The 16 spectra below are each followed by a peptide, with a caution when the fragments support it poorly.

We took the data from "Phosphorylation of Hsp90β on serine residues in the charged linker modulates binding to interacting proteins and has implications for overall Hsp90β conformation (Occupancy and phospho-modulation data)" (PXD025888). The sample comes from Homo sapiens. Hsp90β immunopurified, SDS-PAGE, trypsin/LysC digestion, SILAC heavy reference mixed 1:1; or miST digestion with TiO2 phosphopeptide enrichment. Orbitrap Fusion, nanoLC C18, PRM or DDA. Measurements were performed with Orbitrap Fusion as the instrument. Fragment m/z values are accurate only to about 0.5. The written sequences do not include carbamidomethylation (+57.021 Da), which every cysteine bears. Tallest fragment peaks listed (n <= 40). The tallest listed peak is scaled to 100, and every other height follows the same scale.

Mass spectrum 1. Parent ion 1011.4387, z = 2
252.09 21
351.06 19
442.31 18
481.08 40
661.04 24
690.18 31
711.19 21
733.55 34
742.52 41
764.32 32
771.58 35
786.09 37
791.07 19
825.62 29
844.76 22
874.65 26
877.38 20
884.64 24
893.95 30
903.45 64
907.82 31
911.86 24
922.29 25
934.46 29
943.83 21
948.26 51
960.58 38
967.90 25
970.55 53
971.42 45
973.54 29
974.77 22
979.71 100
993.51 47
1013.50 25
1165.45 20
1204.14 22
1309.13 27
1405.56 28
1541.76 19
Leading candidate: no reliable match

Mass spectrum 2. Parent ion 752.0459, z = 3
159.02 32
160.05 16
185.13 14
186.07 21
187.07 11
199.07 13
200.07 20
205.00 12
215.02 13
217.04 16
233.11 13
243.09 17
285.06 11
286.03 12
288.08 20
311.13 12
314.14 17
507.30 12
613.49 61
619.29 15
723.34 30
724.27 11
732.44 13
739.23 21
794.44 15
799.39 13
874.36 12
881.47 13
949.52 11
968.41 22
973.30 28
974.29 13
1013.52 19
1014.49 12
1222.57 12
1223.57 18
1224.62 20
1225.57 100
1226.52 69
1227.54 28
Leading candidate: not identified

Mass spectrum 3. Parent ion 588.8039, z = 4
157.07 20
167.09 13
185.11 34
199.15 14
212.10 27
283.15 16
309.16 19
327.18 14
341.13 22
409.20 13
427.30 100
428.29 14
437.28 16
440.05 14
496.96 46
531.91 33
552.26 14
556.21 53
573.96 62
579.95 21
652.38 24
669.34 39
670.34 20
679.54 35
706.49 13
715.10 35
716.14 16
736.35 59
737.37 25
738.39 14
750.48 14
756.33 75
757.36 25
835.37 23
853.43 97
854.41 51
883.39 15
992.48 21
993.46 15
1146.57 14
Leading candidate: K[Label:13C(6)15N(2)]HHLQPENPGPGGAAPSLEQNR[Label:13C(6)15N(4)] - firm
Mass error: +0.7 ppm
Protein's organism: Homo sapiens
Peak assignments:
185.11,y1
427.30,y3
556.21,y4
669.34,y5
756.33,y6
853.43,y7
652.38,b5
327.18,b5^2
440.05,b7^2
992.48,b8
496.96,b8^2
1146.57,b10
573.96,b10^2
679.54,b13^2
715.10,b14^2
750.48,b15^2
167.09,y1-H2O
409.20,y3-H2O
835.37,y7-H2O
428.29,y3 iso1
670.34,y5 iso1
757.36,y6 iso1
854.41,y7 iso1
993.46,b8 iso1

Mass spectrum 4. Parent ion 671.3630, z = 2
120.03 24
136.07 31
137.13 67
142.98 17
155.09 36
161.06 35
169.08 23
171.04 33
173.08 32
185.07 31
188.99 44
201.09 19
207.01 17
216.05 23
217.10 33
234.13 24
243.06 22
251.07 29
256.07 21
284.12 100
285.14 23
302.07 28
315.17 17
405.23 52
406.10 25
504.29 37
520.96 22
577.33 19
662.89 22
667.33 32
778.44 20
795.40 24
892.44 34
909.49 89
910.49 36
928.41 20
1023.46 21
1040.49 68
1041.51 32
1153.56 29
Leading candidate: TSLMNQYVNK[Label:13C(6)15N(2)]K[Label:13C(6)15N(2)] - firm
Mass error: +1.6 ppm
Protein's organism: Homo sapiens
Peak assignments:
155.09,y1
405.23,y3
504.29,y4
667.33,y5
795.40,y6
909.49,y7
1040.49,y8
520.96,y8^2
1153.56,y9
577.33,y9^2
188.99,b2
302.07,b3
137.13,y1-H2O
778.44,y6-NH3
892.44,y7-NH3
171.04,b2-H2O
284.12,b3-H2O
161.06,a2
1023.46,y8-NH3 or a9
136.07,immonium Y
910.49,y7 iso1
1041.51,y8 iso1

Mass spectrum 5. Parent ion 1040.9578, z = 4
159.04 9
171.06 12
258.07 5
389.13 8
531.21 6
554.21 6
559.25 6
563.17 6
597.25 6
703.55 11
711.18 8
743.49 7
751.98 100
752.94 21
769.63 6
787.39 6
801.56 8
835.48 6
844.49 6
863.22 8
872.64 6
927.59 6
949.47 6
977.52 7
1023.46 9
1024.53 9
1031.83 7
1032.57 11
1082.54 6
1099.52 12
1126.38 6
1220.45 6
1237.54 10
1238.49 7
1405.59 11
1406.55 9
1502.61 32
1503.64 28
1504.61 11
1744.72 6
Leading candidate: no confident match

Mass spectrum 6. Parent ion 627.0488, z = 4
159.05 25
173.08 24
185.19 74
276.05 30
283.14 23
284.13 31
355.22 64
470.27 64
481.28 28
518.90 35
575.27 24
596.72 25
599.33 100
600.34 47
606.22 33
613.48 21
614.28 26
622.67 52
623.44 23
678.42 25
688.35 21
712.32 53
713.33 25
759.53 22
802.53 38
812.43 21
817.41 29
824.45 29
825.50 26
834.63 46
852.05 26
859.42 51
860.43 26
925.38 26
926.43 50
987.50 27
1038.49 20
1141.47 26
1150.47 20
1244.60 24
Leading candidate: DCQLNAHK[Label:13C(6)15N(2)]DHQYQFLEDAVR[Label:13C(6)15N(4)] - firm
Mass error: +1.6 ppm
Protein's organism: Homo sapiens
Peak assignments:
185.19,y1
284.13,y2
355.22,y3
470.27,y4
599.33,y5
712.32,y6
859.42,y7
987.50,y8
1150.47,y9
276.05,b2
678.42,b11^2
614.28,b10^2 or b5-NH3
622.67,precursor-H2O^4
600.34,y5 iso1
713.33,y6 iso1
860.43,y7 iso1

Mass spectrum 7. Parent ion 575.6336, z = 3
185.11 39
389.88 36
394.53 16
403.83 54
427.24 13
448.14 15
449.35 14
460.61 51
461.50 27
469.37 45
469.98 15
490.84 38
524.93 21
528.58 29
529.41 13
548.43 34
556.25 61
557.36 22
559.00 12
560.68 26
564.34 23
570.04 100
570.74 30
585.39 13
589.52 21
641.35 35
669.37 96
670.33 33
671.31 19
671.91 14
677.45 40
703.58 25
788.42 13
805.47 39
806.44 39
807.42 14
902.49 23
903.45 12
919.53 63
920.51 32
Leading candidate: R[Label:13C(6)15N(4)]MEELHNQEVQK[Label:13C(6)15N(2)]R[Label:13C(6)15N(4)] - firm
Mass error: +0.4 ppm
Protein's organism: Homo sapiens
Peak assignments:
185.11,y1
449.35,y3
548.43,y4
677.45,y5
805.47,y6
919.53,y7
585.39,y9^2
427.24,b3
556.25,b4
669.37,b5
524.93,b8^2
589.52,b9^2
460.61,y7^2 or b7^2
902.49,b7-H2O or y7-NH3
570.04,precursor-H2O^3
557.36,b4 iso1
670.33,b5 iso1

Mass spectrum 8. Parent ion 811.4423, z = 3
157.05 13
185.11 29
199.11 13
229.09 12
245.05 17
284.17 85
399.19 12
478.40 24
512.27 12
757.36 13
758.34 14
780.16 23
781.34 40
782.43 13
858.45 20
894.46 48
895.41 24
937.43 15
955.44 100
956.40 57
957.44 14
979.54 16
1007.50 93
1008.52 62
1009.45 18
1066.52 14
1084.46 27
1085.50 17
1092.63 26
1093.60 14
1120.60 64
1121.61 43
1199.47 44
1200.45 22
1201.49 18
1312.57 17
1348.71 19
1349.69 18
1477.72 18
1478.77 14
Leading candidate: ALFAR[Label:13C(6)15N(4)]PDLLLLDEPTNMLDVR[Label:13C(6)15N(4)] - firm
Mass error: +0.1 ppm
Protein's organism: Homo sapiens
Peak assignments:
284.17,y2
399.19,y3
512.27,y4
757.36,y6
858.45,y7
955.44,y8
478.40,y8^2
1084.46,y9
1199.47,y10
1312.57,y11
781.34,b7
894.46,b8
1007.50,b9
1120.60,b10
1348.71,b12
1477.72,b13
937.43,y8-H2O
157.05,a2
979.54,a9
1092.63,a10
185.11,y1 or b2
782.43,b7 iso1
956.40,y8 iso1
1008.52,b9 iso1
1085.50,y9 iso1
1121.61,b10 iso1
1200.45,y10 iso1
1349.69,b12 iso1
1478.77,b13 iso1

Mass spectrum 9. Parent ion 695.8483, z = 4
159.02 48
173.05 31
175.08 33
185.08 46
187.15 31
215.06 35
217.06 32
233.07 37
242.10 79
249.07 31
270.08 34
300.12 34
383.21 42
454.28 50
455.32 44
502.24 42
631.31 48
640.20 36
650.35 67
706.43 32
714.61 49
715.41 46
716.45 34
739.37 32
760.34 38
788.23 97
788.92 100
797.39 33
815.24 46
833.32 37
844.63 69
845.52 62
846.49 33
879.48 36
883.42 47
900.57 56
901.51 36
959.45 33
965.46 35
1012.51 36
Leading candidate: unknown

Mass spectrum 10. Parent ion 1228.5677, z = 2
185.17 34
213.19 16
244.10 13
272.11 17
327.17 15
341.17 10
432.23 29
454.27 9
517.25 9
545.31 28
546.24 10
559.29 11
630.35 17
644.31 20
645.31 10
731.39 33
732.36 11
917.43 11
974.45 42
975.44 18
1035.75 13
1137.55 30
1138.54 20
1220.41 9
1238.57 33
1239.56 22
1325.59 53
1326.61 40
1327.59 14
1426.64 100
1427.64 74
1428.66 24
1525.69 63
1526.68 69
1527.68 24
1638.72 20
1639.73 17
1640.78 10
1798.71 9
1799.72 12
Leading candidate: LVTSPCCIVTSTYGWTANMER[Label:13C(6)15N(4)] - firm
Mass error: -0.0 ppm
Protein's organism: Homo sapiens
Peak assignments:
559.29,y4
630.35,y5
731.39,y6
917.43,y7
974.45,y8
1137.55,y9
1238.57,y10
1325.59,y11
1426.64,y12
1525.69,y13
1638.72,y14
1798.71,y15
213.19,b2
185.17,y1 or a2
732.36,y6 iso1
975.44,y8 iso1
1138.54,y9 iso1
1239.56,y10 iso1
1326.61,y11 iso1
1427.64,y12 iso1
1526.68,y13 iso1
1639.73,y14 iso1
1799.72,y15 iso1

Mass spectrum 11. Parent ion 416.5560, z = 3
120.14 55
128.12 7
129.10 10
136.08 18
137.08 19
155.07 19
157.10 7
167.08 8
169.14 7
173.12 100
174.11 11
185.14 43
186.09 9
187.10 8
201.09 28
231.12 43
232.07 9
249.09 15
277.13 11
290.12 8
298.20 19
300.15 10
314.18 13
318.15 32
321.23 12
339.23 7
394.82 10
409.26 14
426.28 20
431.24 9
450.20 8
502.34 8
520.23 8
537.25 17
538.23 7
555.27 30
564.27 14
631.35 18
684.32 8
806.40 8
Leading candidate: no peptide assigned

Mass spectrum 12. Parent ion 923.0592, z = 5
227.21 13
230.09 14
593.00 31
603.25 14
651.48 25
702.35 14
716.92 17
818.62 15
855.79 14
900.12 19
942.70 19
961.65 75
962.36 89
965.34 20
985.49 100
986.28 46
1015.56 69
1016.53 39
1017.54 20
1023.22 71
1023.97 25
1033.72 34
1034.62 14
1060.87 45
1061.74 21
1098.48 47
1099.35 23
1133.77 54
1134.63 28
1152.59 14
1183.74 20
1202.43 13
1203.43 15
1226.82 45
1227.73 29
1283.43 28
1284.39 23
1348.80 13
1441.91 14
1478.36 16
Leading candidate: unknown

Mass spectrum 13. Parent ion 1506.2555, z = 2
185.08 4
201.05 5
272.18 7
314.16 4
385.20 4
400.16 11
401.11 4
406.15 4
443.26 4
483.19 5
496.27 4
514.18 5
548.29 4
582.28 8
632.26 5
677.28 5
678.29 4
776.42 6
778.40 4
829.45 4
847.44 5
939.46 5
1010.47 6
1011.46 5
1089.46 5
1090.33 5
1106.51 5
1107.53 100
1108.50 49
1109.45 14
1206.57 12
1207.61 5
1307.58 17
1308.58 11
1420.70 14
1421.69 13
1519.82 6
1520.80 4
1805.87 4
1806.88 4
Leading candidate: EIAEAYLGYPVTNAVITVPAYFNDSQR[Label:13C(6)15N(4)] - firm
Mass error: +0.4 ppm
Peak assignments:
185.08,y1
400.16,y3
776.42,y6
939.46,y7
1420.70,y12
1519.82,y13
314.16,b3
443.26,b4
514.18,b5
677.28,b6
847.44,b8
496.27,b5-H2O
829.45,b8-H2O
1107.53,y9 or b10
1206.57,y10 or b11
1307.58,y11 or b12
401.11,y3 iso1
1520.80,y13 iso1

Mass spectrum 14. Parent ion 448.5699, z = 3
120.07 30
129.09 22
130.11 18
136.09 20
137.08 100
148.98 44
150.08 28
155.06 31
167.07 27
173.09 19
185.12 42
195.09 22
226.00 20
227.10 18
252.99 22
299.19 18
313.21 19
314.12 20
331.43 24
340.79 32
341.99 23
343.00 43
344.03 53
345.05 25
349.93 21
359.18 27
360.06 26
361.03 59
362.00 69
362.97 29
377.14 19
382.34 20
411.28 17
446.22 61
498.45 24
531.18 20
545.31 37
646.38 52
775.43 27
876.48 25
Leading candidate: K[Label:13C(6)15N(2)]GHHTETVFNR[Label:13C(6)15N(4)] - firm
Mass error: +1.3 ppm
Protein's organism: Homo sapiens
Peak assignments:
185.12,y1
299.19,y2
446.22,y3
545.31,y4
646.38,y5
775.43,y6
876.48,y7
349.93,b6^2
167.07,y1-H2O
498.45,y8-H2O^2
313.21,b3-H2O
314.12,b3-NH3
340.79,b6-H2O^2
120.07,immonium F

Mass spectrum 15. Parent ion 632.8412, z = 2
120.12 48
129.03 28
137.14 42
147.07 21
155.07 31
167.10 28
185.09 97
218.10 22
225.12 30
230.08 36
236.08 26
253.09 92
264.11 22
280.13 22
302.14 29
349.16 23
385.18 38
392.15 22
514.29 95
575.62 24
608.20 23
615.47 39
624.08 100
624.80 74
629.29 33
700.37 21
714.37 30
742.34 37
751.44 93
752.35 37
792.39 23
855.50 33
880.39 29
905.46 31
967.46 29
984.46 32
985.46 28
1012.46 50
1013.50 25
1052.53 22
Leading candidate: NR[Label:13C(6)15N(4)]EILDESLR[Label:13C(6)15N(4)] - firm
Mass error: -0.6 ppm
Protein's organism: Homo sapiens
Peak assignments:
185.09,y1
385.18,y3
514.29,y4
629.29,y5
742.34,y6
855.50,y7
984.46,y8
751.44,b6
880.39,b7
967.46,b8
167.10,y1-H2O
280.13,y2-H2O
264.11,b2-NH3
392.15,b3-H2O
253.09,a2
1052.53,a9
624.08,precursor-H2O^2
624.80,precursor-NH3^2
752.35,b6 iso1

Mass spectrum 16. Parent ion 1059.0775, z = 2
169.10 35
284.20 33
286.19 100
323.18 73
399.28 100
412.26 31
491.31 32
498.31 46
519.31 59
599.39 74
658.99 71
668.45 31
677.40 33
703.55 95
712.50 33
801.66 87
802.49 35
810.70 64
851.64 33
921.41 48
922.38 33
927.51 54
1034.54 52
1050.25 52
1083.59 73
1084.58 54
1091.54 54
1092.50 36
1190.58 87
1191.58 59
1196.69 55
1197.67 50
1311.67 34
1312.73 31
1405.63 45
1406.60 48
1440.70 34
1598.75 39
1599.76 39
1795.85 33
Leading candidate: K[Label:13C(6)15N(2)]GEPVSAEDLGVSGALTVLMK[Label:13C(6)15N(2)] - firm
Mass error: -0.8 ppm
Protein's organism: Homo sapiens
Peak assignments:
286.19,y2
399.28,y3
498.31,y4
599.39,y5
712.50,y6
927.51,y9
1083.59,y11
1196.69,y12
1311.67,y13
1440.70,y14
1598.75,y16
323.18,b3
519.31,b5
677.40,b7
921.41,b9
1034.54,b10
1091.54,b11
1190.58,b12
1405.63,b15
703.55,b15^2
491.31,a5
1050.25,precursor-H2O^2
922.38,b9 iso1
1084.58,y11 iso1
1092.50,b11 iso1
1191.58,b12 iso1
1197.67,y12 iso1
1312.73,y13 iso1
1406.60,b15 iso1
1599.76,y16 iso1